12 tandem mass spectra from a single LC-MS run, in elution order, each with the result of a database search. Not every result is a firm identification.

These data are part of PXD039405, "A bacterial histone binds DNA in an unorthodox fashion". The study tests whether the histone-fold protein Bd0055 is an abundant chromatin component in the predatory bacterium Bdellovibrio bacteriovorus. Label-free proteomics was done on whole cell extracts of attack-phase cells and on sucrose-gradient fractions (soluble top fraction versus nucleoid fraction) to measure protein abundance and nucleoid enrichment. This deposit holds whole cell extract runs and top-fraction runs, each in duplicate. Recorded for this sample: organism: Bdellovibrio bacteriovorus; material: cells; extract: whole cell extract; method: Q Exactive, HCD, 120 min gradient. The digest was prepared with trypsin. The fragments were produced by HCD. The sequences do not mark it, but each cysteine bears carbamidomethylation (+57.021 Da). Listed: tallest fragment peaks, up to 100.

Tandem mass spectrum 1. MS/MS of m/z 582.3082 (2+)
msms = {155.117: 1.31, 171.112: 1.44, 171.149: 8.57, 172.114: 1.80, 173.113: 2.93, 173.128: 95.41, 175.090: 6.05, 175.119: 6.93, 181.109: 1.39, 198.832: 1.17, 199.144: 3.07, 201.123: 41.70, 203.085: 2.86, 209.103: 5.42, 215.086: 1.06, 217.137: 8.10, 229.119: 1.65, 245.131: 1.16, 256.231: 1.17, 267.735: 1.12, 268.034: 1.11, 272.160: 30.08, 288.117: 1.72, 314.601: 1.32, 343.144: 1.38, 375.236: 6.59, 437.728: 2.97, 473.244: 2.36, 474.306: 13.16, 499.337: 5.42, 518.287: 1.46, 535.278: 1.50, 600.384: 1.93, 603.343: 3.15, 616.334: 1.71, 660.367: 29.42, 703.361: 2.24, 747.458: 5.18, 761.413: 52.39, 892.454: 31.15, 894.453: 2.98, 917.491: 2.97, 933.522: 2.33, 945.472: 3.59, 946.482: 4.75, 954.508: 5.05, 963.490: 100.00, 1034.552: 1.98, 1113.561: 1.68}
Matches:
1. TVAMTGEVSLR	0.99
Chemical formula: C48H86N14O17S
Bonds covered: 8 of 10
Explained peaks: 175.119: y1, 375.236: y3, 474.306: y4, 603.343: y5, 660.367: y6, 761.413: y7, 892.454: y8, 963.490: y9, 201.123: b2, 272.160: b3, 437.728: y8-H2O 2+, 945.472: y9-H2O, 473.244: y9-H2O 2+, 173.128: a2, 171.112: internal VA, 175.090: internal AM-CO, 203.085: internal AM, 229.119: internal EV, 288.117: internal TGE

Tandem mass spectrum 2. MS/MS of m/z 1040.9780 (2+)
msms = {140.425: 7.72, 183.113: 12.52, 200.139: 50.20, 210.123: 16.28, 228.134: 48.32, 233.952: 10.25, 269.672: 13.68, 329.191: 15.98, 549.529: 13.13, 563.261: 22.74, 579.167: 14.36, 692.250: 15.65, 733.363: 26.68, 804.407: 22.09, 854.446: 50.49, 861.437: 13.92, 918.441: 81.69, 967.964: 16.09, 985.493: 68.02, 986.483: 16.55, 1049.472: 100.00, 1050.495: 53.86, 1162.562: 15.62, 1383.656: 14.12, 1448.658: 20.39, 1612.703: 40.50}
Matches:
1. QVINDSM(ox)DIMGGAGISM(ox)GPR	0.90
Chemical formula: C83H141N25O31S3
Bonds covered: 9 of 19
Explained peaks: 329.191: y3, 563.261: y5, 733.363: y7, 804.407: y8, 861.437: y9, 918.441: y10, 1049.472: y11, 1162.562: y12, 228.134: b2, 854.446: y10-CH4SO, 210.123: b2-H2O, 200.139: a2

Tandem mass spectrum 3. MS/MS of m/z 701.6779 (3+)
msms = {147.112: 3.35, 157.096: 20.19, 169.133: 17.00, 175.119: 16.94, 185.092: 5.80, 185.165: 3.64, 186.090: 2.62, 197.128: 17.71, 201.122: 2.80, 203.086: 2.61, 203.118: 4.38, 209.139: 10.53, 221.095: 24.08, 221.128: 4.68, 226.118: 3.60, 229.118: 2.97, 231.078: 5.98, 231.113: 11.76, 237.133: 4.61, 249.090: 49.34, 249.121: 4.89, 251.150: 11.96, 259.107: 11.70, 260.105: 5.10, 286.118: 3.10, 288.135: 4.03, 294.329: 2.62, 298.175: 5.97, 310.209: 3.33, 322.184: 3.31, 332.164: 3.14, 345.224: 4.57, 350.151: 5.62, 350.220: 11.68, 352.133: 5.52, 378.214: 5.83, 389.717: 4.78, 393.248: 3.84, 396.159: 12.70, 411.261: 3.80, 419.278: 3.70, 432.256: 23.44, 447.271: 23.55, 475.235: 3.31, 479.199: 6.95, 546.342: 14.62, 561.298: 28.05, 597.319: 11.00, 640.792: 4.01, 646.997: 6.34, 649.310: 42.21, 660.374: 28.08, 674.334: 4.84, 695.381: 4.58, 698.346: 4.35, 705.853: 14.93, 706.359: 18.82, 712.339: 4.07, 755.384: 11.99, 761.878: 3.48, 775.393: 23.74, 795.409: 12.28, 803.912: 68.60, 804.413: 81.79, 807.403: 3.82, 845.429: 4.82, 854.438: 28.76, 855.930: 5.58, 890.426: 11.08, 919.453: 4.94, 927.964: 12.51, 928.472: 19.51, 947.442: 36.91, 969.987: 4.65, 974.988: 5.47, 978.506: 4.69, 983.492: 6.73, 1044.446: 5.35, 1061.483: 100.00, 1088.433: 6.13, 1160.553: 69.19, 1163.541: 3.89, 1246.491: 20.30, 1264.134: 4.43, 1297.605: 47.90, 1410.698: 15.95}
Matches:
1. M(ox)TFTPVLHVNGDDVESAVR	0.99
Chemical formula: C90H143N25O31S
Bonds covered: 16 of 18
Explained peaks: 175.119: y1, 345.224: y3, 432.256: y4, 561.298: y5, 660.374: y6, 775.393: y7, 890.426: y8, 947.442: y9, 1061.483: y10, 1160.553: y11, 1297.605: y12, 649.310: y12 2+, 1410.698: y13, 705.853: y13 2+, 755.384: y14 2+, 803.912: y15 2+, 854.438: y16 2+, 927.964: y17 2+, 249.090: b2, 396.159: b3, 640.792: y12-NH3 2+, 845.429: y16-H2O 2+, 919.453: y17-NH3 2+, 969.987: y18-NH3 2+, 185.092: b2-CH4SO, 231.078: b2-H2O, 479.199: b4-H2O, 221.095: a2, 169.133: internal PV-CO, 197.128: internal PV, 201.122: internal VE-CO, 209.139: internal HV-CO, 221.128: internal TF-CO, 229.118: internal VE, 231.113: internal TF-H2O, 237.133: internal HV, 249.121: internal TF, 251.150: internal LH, 298.175: internal TPV, 350.220: internal VLH, 411.261: internal TPVL, 447.271: internal PVLH, 546.342: internal PVLHV, 706.359: y13 2+ isotope, 804.413: y15 2+ isotope, 928.472: y17 2+ isotope

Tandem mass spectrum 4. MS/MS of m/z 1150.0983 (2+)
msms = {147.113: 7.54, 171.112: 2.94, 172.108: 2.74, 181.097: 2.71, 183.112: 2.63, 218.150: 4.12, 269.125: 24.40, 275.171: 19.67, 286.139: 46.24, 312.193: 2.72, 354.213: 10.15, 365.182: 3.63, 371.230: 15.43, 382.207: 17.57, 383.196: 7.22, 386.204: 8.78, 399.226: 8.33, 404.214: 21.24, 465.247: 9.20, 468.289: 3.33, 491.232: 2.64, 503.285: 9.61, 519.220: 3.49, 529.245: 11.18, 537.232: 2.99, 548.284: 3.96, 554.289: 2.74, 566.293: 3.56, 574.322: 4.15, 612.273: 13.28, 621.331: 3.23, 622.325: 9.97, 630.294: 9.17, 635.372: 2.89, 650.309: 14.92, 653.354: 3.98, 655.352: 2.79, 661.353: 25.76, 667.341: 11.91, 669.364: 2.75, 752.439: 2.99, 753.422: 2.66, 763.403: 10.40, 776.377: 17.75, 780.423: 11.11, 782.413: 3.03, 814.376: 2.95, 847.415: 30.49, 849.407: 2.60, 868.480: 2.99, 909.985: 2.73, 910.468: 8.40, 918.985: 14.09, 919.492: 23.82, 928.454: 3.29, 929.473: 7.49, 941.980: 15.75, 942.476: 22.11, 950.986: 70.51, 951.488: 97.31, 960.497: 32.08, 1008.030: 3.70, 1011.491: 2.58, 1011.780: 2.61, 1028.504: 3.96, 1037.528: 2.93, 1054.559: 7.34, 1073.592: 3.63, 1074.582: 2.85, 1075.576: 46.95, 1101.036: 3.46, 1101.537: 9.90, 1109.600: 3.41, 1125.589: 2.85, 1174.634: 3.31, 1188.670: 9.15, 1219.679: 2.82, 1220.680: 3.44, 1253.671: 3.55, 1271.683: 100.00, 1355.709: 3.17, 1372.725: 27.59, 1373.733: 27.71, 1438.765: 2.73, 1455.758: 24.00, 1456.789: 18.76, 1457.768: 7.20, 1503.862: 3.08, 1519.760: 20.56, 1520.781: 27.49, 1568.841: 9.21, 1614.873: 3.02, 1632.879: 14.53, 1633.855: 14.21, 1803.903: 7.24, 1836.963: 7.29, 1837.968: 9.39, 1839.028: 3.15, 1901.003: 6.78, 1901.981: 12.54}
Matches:
1. LGDLPGNLM(ox)TPTILADSAVEGAK	0.99
Chemical formula: C99H167N25O35S
Bonds covered: 20 of 22
Explained peaks: 147.113: y1, 218.150: y2, 275.171: y3, 404.214: y4, 503.285: y5, 574.322: y6, 661.353: y7, 776.377: y8, 847.415: y9, 960.497: y10, 1073.592: y11, 1174.634: y12, 1271.683: y13, 1372.725: y14, 1519.760: y15, 1803.903: y18, 950.986: y19 2+, 171.112: b2, 286.139: b3, 399.226: b4, 667.341: b7, 780.423: b8, 1028.504: b10, 386.204: y4-H2O, 942.476: y10-H2O, 1253.671: y13-H2O, 1355.709: y14-NH3, 1836.963: y19-CH4SO, 918.985: y19-CH4SO 2+, 941.980: y19-H2O 2+, 650.309: b7-NH3, 763.403: b8-NH3, 1011.491: b10-NH3, 371.230: a4, 269.125: internal PGN, 312.193: internal PTI, 382.207: internal LPGN, 529.245: internal PGNLM(ox), 630.294: internal PGNLM(ox)T, 919.492: y19-CH4SO 2+ isotope, 951.488: y19 2+ isotope, 1373.733: y14 isotope, 1837.968: y19-CH4SO isotope

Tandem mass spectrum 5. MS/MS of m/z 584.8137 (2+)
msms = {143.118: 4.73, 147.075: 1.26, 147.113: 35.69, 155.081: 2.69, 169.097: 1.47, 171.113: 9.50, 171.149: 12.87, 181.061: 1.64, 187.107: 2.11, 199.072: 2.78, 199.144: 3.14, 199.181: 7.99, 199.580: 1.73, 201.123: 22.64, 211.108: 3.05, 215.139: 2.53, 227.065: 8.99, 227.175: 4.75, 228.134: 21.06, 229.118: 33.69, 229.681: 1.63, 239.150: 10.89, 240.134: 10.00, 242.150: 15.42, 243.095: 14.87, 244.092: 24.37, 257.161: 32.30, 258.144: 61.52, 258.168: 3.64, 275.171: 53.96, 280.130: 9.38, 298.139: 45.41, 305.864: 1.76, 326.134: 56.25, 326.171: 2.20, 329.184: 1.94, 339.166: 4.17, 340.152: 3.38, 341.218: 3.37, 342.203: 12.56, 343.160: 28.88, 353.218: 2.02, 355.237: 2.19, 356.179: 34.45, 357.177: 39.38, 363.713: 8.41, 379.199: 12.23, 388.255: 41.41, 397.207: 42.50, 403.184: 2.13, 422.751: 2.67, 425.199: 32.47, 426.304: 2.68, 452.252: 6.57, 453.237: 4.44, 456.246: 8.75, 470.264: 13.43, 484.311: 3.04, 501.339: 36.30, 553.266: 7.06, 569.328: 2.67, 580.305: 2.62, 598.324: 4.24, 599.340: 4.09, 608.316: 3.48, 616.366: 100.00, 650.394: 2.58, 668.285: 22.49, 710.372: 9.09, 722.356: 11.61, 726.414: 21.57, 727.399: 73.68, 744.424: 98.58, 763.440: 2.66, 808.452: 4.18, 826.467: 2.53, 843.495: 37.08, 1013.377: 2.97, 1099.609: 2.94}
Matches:
1. (pyro)-QDVVQDLIQK	0.99
Chemical formula: C51H85N13O18
Bonds covered: 8 of 9
Explained peaks: 147.113: y1, 275.171: y2, 388.255: y3, 501.339: y4, 616.366: y5, 744.424: y6, 843.495: y7, 227.065: b2, 326.134: b3, 425.199: b4, 553.266: b5, 668.285: b6, 257.161: y2-H2O, 258.144: y2-NH3, 484.311: y4-NH3, 599.340: y5-NH3, 726.414: y6-H2O, 727.399: y6-NH3, 363.713: y6-H2O 2+, 826.467: y7-NH3, 199.072: a2, 298.139: a3, 397.207: a4, 171.149: internal VV-CO, 199.144: internal VV, 199.181: internal LI-CO, 201.123: internal DL-CO, 227.175: internal LI, 228.134: internal VQ, 229.118: internal DL, 242.150: internal IQ, 244.092: internal QD, 342.203: internal DLI, 343.160: internal VQD, 357.177: internal QDL, 456.246: internal VQDL, 470.264: internal QDLI

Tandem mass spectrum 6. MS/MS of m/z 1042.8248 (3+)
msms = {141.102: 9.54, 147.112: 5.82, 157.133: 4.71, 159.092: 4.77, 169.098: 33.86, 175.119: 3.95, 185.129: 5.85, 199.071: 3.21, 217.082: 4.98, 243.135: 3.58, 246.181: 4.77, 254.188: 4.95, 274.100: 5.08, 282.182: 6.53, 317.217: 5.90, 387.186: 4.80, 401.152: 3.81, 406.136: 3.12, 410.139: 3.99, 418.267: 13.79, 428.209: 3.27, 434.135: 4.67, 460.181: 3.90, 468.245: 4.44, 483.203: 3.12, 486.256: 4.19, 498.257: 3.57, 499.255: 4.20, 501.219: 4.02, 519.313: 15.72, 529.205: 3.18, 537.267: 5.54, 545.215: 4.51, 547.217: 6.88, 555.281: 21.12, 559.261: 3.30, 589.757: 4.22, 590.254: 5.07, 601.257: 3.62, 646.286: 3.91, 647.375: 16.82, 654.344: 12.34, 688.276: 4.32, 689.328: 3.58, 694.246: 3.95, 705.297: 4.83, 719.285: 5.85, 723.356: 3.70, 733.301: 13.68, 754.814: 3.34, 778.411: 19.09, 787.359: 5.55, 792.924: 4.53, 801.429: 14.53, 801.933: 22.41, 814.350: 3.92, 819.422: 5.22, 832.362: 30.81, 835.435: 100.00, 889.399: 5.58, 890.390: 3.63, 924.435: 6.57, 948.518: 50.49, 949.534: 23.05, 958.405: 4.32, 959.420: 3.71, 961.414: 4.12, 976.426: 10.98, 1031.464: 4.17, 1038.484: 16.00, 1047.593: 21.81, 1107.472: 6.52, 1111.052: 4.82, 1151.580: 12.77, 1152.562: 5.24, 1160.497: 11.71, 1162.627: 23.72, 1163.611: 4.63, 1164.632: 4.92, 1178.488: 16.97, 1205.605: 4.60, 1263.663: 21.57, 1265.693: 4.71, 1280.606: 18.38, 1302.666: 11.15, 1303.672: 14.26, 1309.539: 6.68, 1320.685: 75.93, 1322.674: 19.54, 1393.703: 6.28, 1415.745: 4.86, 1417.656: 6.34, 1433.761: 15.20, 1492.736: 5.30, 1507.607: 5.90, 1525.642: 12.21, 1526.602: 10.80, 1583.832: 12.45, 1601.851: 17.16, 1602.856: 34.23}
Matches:
1. LCSGEWVGSMAMSEPAIGTDVLGMQTTAVK	0.99
Chemical formula: C132H216N34O45S4
Bonds covered: 23 of 29
Explained peaks: 147.112: y1, 246.181: y2, 317.217: y3, 418.267: y4, 519.313: y5, 647.375: y6, 778.411: y7, 835.435: y8, 948.518: y9, 1047.593: y10, 1162.627: y11, 1263.663: y12, 1320.685: y13, 1433.761: y14, 1601.851: y16, 801.429: y16 2+, 547.217: b5, 733.301: b6, 832.362: b7, 889.399: b8, 976.426: b9, 1107.472: b10, 1178.488: b11, 1309.539: b12, 1525.642: b14, 1302.666: y13-H2O, 1303.672: y13-NH3, 1415.745: y14-H2O, 1583.832: y16-H2O, 792.924: y16-NH3 2+, 1111.052: y22-NH3 2+, 529.205: b5-H2O, 814.350: b7-H2O, 958.405: b9-H2O, 1160.497: b11-H2O, 1507.607: b14-H2O, 141.102: internal PA-CO, 157.133: internal AI-CO, 169.098: internal PA, 185.129: internal AI, 199.071: internal SE-H2O, 217.082: internal SE, 282.182: internal PAI, 387.186: internal IGTD, 434.135: internal CSGE, 460.181: internal SGEW, 555.281: internal PAIGTD, 159.092: imm. W, 801.933: y16 2+ isotope

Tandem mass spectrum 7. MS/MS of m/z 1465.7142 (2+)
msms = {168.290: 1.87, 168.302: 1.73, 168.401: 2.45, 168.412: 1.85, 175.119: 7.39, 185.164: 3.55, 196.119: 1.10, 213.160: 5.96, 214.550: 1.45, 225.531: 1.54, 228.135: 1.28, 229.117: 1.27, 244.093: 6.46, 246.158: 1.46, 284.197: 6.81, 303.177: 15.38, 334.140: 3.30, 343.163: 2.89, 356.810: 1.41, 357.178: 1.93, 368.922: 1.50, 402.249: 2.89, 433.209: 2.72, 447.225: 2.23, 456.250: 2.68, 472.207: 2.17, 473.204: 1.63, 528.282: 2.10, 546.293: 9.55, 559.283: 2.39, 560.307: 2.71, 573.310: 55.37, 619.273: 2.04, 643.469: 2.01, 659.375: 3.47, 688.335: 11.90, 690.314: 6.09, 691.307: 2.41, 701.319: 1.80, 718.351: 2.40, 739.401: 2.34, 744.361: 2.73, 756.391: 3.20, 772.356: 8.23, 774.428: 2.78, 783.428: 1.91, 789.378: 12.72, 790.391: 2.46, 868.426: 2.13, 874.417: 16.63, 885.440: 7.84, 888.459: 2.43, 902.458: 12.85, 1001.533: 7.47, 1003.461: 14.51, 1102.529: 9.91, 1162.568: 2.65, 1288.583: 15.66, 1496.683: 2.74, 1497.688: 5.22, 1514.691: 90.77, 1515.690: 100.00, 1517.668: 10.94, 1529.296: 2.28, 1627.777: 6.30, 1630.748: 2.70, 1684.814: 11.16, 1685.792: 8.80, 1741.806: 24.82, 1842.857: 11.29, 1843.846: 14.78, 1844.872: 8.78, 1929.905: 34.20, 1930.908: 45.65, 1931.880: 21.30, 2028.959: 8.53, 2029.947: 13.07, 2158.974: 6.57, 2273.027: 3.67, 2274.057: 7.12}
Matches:
1. IVAFDLNEVSTGGLPEGEVEWDGNVGAR	0.99
Chemical formula: C128H196N34O45
Bonds covered: 21 of 27
Explained peaks: 175.119: y1, 246.158: y2, 303.177: y3, 402.249: y4, 573.310: y6, 688.335: y7, 874.417: y8, 1003.461: y9, 1102.529: y10, 1288.583: y12, 1514.691: y14, 1627.777: y15, 1684.814: y16, 1741.806: y17, 1842.857: y18, 1929.905: y19, 2028.959: y20, 213.160: b2, 284.197: b3, 546.293: b5, 659.375: b6, 902.458: b8, 1001.533: b9, 1496.683: y14-H2O, 528.282: b5-H2O, 756.391: b7-NH3, 885.440: b8-NH3, 185.164: a2, 228.135: internal LN, 229.117: internal DL, 244.093: internal NE, 334.140: internal AFD, 343.163: internal DLN, 357.178: internal LNE, 433.209: internal VAFD, 447.225: internal AFDL, 472.207: internal DLNE, 1515.690: y14 isotope, 1843.846: y18 isotope, 1930.908: y19 isotope, 2029.947: y20 isotope

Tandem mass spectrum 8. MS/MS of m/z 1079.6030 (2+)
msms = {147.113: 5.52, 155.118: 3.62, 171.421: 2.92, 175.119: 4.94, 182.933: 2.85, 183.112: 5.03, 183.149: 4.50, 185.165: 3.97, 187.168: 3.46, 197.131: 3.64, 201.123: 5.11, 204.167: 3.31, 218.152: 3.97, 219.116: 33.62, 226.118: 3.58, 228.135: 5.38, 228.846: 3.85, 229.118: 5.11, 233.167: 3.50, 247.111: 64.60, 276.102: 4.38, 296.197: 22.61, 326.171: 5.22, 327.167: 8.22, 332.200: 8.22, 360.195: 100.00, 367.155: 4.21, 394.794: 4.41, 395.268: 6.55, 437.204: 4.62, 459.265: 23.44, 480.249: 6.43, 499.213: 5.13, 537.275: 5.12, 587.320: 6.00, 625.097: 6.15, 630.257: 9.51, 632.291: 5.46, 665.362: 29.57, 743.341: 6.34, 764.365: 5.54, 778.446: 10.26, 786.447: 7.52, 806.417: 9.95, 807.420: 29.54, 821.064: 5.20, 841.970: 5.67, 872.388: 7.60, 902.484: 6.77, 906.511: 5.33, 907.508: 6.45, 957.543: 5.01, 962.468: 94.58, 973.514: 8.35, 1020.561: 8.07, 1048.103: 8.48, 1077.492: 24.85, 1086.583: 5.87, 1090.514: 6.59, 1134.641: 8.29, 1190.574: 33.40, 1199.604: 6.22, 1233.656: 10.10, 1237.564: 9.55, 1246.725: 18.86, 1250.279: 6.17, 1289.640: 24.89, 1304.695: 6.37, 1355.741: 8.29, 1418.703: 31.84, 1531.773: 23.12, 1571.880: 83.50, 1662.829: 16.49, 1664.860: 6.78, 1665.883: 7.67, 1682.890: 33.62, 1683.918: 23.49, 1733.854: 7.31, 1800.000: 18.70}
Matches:
1. M(ox)VIVQPLDLLNQIGKFDAK	0.99
Chemical formula: C98H164N24O28S
Bonds covered: 12 of 18
Explained peaks: 147.113: y1, 218.152: y2, 480.249: y4, 665.362: y6, 778.446: y7, 906.511: y8, 1020.561: y9, 1246.725: y11, 1571.880: y14, 786.447: y14 2+, 247.111: b2, 360.195: b3, 459.265: b4, 587.320: b5, 201.123: y2-NH3, 1682.890: y15-NH3, 841.970: y15-NH3 2+, 183.112: b2-CH4SO, 296.197: b3-CH4SO, 395.268: b4-CH4SO, 219.116: a2, 332.200: a3, 226.118: internal QP, 228.135: internal VQ, 229.118: internal LD, 326.171: internal PLD

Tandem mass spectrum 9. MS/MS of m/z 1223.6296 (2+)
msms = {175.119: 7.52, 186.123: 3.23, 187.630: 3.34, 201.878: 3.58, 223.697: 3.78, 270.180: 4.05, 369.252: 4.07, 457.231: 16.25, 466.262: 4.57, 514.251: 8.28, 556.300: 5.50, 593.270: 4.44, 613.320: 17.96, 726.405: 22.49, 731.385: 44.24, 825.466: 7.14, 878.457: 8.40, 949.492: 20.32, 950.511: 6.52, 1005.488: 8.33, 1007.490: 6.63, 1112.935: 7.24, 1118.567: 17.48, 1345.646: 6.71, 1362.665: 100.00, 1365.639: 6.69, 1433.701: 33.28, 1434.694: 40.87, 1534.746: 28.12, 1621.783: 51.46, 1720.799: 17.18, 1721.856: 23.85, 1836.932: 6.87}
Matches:
1. GVIVDELVSTAPNAMAFPSMQIR	0.99
Chemical formula: C107H176N28O33S2
Bonds covered: 12 of 22
Explained peaks: 175.119: y1, 731.385: y6, 878.457: y7, 949.492: y8, 1362.665: y12, 1433.701: y13, 1534.746: y14, 1621.783: y15, 270.180: b3, 369.252: b4, 613.320: b6, 726.405: b7, 825.466: b8, 1345.646: y12-NH3, 466.262: b5-H2O, 457.231: internal IVDE, 1434.694: y13 isotope

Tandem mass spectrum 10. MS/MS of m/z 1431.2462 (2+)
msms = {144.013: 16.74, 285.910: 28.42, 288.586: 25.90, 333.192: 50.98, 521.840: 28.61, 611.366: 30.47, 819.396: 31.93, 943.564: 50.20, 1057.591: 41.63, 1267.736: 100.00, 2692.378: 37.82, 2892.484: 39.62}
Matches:
1. GTGYGVDIALMTQADTPLNPTLTVVWK	0.60
2. none of these	0.40
Explained peaks: 333.192: y2, 943.564: y8, 1057.591: y9, 1267.736: y11

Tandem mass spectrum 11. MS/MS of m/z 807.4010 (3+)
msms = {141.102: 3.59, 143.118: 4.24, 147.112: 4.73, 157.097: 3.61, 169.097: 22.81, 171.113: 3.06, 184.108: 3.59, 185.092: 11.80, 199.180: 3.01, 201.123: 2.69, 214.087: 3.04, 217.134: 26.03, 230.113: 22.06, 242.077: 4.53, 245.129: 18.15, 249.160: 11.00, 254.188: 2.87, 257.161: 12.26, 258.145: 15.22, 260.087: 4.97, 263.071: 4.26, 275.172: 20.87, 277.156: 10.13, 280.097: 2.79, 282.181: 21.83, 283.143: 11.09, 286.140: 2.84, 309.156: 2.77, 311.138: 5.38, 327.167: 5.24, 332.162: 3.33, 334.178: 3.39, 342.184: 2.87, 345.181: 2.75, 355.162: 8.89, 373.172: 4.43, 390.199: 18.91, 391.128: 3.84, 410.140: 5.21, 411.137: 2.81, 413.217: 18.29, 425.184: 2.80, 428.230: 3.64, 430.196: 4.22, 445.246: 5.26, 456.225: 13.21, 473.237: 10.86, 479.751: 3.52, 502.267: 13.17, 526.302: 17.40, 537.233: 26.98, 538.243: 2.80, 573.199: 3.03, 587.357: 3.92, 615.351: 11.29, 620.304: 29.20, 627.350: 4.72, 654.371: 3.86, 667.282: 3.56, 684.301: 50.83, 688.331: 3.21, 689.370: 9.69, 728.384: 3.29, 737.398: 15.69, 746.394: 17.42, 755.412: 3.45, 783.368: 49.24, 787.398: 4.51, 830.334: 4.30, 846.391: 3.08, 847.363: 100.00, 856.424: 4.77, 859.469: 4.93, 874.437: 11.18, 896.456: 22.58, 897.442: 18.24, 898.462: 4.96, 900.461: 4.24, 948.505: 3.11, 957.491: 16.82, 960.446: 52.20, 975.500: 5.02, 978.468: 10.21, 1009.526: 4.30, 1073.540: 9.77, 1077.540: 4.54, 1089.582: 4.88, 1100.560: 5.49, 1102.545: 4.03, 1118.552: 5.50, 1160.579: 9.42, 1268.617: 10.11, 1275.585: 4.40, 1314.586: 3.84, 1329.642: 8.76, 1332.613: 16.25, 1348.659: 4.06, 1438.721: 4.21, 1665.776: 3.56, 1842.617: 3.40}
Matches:
1. GATPFPAIYGIGDSLIYFM(ox)DQK	0.99
Chemical formula: C113H166N24O33S
Bonds covered: 15 of 21
Explained peaks: 147.112: y1, 275.172: y2, 390.199: y3, 537.233: y4, 684.301: y5, 847.363: y6, 960.446: y7, 1073.540: y8, 1160.579: y9, 1275.585: y10, 1332.613: y11, 1665.776: y14, 230.113: b3, 327.167: b4, 755.412: b8, 975.500: b10, 257.161: y2-H2O, 258.145: y2-NH3, 373.172: y3-NH3, 473.237: y4-CH4SO, 620.304: y5-CH4SO, 667.282: y5-NH3, 783.368: y6-CH4SO, 830.334: y6-NH3, 896.456: y7-CH4SO, 1268.617: y11-CH4SO, 1314.586: y11-H2O, 1438.721: y13-CH4SO, 309.156: b4-H2O, 456.225: b5-H2O, 737.398: b8-H2O, 900.461: b9-H2O, 957.491: b10-H2O, 1329.642: b14-H2O, 141.102: internal PA-CO, 143.118: internal GI-CO, 169.097: internal PA, 171.113: internal GI, 201.123: internal SL, 217.134: internal PF-CO, 242.077: internal GDS-H2O, 245.129: internal PF, 249.160: internal IY-CO, 260.087: internal GDS, 263.071: internal M(ox)D, 277.156: internal IY, 282.181: internal PAI, 283.143: internal YF-CO, 286.140: internal IGD, 311.138: internal YF, 334.178: internal IYG, 342.184: internal PFP, 391.128: internal M(ox)DQ, 410.140: internal FM(ox)D, 413.217: internal PFPA, 445.246: internal PAIY, 502.267: internal PAIYG, 526.302: internal PFPAI, 573.199: internal YFM(ox)D, 615.351: internal PAIYGI, 689.370: internal PFPAIY

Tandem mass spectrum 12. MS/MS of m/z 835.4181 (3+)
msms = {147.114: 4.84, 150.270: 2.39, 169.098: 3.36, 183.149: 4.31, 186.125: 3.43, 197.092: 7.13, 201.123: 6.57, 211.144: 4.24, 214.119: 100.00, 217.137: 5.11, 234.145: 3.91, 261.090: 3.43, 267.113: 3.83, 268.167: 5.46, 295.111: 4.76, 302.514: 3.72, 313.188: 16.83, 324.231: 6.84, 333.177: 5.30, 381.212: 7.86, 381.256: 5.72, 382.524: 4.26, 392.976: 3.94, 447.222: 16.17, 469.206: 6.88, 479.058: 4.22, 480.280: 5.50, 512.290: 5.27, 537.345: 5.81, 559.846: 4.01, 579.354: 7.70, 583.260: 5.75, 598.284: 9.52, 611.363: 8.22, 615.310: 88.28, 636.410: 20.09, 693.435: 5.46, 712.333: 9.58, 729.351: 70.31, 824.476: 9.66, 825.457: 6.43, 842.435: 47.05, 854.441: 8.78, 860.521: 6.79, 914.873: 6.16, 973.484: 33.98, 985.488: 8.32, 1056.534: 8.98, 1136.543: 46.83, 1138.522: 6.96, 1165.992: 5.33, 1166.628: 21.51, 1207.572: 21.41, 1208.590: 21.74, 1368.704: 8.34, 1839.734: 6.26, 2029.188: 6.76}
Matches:
1. VNVPLLGMVENMAYMINPANGEK	0.99
Chemical formula: C109H178N28O33S3
Bonds covered: 15 of 22
Explained peaks: 147.114: y1, 333.177: y3, 447.222: y4, 615.310: y6, 729.351: y7, 842.435: y8, 973.484: y9, 1136.543: y10, 1207.572: y11, 214.119: b2, 313.188: b3, 636.410: b6, 693.435: b7, 824.476: b8, 1166.628: b11, 1368.704: b13, 598.284: y6-NH3, 712.333: y7-NH3, 197.092: b2-NH3, 186.125: a2, 169.098: internal PA, 183.149: internal PL-CO, 211.144: internal PL, 295.111: internal YM, 324.231: internal PLL, 469.206: internal PANGE, 512.290: internal PLLGM, 611.363: internal PLLGMV